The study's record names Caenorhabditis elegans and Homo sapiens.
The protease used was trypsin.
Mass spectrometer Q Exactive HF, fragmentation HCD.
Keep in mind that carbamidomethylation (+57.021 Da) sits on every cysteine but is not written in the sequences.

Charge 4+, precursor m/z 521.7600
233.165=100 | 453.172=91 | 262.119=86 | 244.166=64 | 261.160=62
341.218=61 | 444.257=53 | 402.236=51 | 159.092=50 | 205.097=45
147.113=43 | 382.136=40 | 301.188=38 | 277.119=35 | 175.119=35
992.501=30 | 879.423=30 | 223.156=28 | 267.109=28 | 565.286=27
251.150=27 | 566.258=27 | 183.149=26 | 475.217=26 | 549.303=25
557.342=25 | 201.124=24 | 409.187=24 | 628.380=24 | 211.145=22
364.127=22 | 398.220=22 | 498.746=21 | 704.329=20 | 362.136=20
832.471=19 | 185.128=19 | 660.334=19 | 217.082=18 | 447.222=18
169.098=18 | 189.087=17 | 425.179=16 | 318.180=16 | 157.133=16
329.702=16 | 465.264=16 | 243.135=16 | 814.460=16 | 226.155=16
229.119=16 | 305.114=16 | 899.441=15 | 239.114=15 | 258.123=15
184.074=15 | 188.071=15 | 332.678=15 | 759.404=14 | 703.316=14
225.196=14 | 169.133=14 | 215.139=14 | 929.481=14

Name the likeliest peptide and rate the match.
#1 HEDAIEFIHISDQFTGPK | almost certain, 99%

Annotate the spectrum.
y1 at 147.113, y2 at 244.166, y3 at 301.188, y4 at 402.236, y5 at 549.303, y8 at 879.423, y9 at 992.501, y10++ at 565.286, b2 at 267.109, b3 at 382.136, b4 at 453.172, b5 at 566.258, b12++ at 704.329, y2-H2O at 226.155, y6-NH3 at 660.334, b3-H2O at 364.127, a2 at 239.114, a4 at 425.179, FIH internal at 398.220

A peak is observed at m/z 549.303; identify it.
m/z 549.303, ion y5, the last 5 residues (FTGPK), charge 1+.

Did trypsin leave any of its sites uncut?
No site was missed.

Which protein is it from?
PAT complex subunit CCDC47 (ccdc-47, Q23382, Caenorhabditis elegans), residues 293 to 310.

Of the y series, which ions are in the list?
y1, y2, y3, y4, y5, y8, y9 and y10.